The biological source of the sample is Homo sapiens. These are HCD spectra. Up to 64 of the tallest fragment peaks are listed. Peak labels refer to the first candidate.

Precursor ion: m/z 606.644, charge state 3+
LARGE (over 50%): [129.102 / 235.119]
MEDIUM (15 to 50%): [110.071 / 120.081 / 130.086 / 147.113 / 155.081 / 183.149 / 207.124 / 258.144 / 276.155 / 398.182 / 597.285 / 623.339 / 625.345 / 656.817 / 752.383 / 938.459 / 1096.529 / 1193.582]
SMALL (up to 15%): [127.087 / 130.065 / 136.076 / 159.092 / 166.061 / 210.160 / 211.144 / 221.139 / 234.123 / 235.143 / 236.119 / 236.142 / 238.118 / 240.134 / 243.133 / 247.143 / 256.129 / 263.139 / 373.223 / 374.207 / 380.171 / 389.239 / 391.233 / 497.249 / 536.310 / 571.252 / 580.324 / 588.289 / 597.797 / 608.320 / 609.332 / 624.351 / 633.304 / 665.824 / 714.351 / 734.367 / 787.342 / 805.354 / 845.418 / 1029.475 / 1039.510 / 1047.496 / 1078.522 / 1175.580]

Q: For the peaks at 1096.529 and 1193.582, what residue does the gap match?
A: The interval measures 97.053 and matches proline (P), residue mass 97.053.

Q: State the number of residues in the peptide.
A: Number of residues: 15.

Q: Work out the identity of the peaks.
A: imm. H = 110.071; imm. F = 120.081; int PG-CO = 127.087; y1-H2O = 129.102; y1-NH3 = 130.086; imm. Y = 136.076; y1 = 147.113; int PG = 155.081; imm. W = 159.092; int PH-CO = 207.124; b2-H2O = 210.160; b2-NH3 = 211.144; int PH = 235.119; int VY-CO = 235.143; int PGT-H2O = 238.118; int LE = 243.133; int PGT = 256.129; y2-H2O = 258.144; int VY = 263.139; y2 = 276.155; b3-H2O = 373.223; b3-NH3 = 374.207; y3 = 389.239; b3 = 391.233; int YPH = 398.182; int VYPH = 497.249; y4 = 536.310; int PGTWE = 571.252; y10-H2O++ = 588.289; b5-NH3 = 608.320; y5 = 623.339; b5 = 625.345; b11-NH3++ = 633.304; y11-H2O++ = 656.817; y11++ = 665.824; y12++ = 714.351; y6-H2O = 734.367; y6 = 752.383; y14++ = 845.418; y7 = 938.459; y8 = 1039.510; y9-H2O = 1078.522; y9 = 1096.529; y10-H2O = 1175.580; y10 = 1193.582

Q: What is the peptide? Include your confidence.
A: KVYPHPGTWESFLEK
Posterior probability: 99%

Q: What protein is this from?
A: Sulfotransferase 1A2 (SULT1A2, P50226), residues 147 to 161.

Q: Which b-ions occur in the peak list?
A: b3 and b5.

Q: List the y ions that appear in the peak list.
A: y1, y2, y3, y4, y5, y6, y7, y8, y9, y10, y11, y12 and y14.